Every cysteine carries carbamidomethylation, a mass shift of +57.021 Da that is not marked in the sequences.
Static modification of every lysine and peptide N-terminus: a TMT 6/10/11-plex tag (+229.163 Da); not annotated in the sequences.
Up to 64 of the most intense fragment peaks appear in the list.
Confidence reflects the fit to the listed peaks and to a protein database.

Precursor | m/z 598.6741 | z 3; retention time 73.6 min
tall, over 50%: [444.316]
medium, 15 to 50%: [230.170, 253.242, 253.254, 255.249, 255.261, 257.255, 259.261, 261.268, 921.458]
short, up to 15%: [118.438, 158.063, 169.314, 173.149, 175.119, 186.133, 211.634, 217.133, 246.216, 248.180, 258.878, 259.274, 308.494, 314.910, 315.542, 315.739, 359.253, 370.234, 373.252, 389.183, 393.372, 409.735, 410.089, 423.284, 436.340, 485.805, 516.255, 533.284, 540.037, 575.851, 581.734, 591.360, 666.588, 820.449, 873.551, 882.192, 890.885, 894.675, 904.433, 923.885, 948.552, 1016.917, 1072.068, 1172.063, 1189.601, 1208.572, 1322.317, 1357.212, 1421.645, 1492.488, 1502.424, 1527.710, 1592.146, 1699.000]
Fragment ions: 230.170 intact tag | 921.458 y7 | 873.551 b4 | 533.284 y4 | 516.255 y4-NH3 | 373.252 b3++ | 175.119 y1 | 485.805 b5++ | 904.433 y7-NH3
Sequences that fit:
  KASQPYQPFNR, probable
Formula: C76[13C]8H130N20[15N]2O21 | Error: +0.8 ppm | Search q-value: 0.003 | Order not shown by the fragments: K1-S3, Y6-Q7, P8-N10

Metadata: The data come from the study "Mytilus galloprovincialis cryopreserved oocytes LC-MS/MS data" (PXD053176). The sample is from Mytilus galloprovincialis. The sample: material: oocytes; multiplexed conditions: seawater control, DMSO 1.5 M, ethylene glycol 1.5 M, each cryoprotectant with flash freezing or monitored slow freezing; fraction: 7. The proteins underwent trypsin digestion. The experiment used LTQ Orbitrap Elite as its mass spectrometer.